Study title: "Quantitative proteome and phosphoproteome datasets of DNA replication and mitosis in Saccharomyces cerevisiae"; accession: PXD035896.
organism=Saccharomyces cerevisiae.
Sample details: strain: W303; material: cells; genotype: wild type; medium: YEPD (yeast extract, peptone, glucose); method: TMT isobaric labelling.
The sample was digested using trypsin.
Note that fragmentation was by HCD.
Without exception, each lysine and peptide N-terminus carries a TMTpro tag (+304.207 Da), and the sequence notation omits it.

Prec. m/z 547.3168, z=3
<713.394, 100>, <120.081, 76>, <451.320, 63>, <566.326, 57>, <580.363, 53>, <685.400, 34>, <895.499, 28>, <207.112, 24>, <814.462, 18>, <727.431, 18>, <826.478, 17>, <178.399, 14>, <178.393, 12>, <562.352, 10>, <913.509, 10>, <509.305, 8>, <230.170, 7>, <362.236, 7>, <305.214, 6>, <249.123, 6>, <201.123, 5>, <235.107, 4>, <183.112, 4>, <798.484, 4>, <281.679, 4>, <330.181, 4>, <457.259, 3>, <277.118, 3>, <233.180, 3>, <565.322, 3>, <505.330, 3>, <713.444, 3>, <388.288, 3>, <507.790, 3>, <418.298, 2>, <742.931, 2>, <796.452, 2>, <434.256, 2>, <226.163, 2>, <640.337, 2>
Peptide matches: {"GFGFLSFEK": "99%"}
Mods: only the fixed ones | Molecular formula: C67[13C]14H120N12[15N]4O19 | Precursor error: +1.2 ppm | Explained intensity: 90% | Protein match: Nuclear polyadenylated RNA-binding protein 4 (HRP1, Q99383) | Species: Saccharomyces cerevisiae | Precursor neutral mass: 1638.929 Da
Marked peaks: {"120.081": "imm. F", "183.112": "int LS-18", "201.123": "int LS", "207.112": "int SF-28", "226.163": "y1^2+", "235.107": "int SF", "249.123": "int FE-28", "277.118": "int FE", "281.679": "y2-18^2+", "305.214": "cleaved tag", "362.236": "b1", "451.320": "y1", "509.305": "b2", "562.352": "y2-18", "566.326": "b3", "580.363": "y2", "685.400": "a4", "713.394": "b4", "727.431": "y3", "796.452": "y4-18", "798.484": "a5", "814.462": "y4", "826.478": "b5", "895.499": "b6-18", "913.509": "b6"}